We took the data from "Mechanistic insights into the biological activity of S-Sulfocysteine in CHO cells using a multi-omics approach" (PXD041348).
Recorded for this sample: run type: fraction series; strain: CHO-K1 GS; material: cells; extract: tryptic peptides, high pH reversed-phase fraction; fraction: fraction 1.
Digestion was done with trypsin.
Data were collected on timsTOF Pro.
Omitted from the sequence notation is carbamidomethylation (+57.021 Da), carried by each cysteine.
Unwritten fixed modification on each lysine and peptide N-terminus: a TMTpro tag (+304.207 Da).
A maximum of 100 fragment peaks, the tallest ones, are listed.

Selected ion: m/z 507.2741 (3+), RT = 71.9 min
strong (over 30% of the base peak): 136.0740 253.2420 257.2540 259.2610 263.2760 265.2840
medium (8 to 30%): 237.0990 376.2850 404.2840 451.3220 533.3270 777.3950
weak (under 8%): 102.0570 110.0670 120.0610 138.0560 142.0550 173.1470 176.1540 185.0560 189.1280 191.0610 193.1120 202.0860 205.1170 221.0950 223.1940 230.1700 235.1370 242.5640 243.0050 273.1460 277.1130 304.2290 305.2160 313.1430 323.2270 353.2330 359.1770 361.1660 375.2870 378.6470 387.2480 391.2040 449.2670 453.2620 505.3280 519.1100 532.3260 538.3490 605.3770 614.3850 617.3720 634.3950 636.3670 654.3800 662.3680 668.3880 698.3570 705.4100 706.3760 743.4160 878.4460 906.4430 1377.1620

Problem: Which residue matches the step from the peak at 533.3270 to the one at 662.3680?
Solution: That is a gap of 129.0410, so it matches glutamate (E) (residue mass 129.0426).

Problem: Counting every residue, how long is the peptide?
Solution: A total of 7 residues.

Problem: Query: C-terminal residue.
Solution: K = lysine.

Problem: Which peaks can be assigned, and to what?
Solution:
mz,ion
136.0740,imm. Y
305.2160,whole tag
376.2850,a_1
404.2840,b_1
451.3220,y_1
505.3280,a_2
533.3270,b_2
614.3850,y_2
662.3680,b_3
878.4460,a_5
906.4430,b_5

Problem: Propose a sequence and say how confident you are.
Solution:
1. VEEEDYK, probability 0.85
2. VEEDEYK, probability 0.05
The order of two neighbouring residues is in doubt.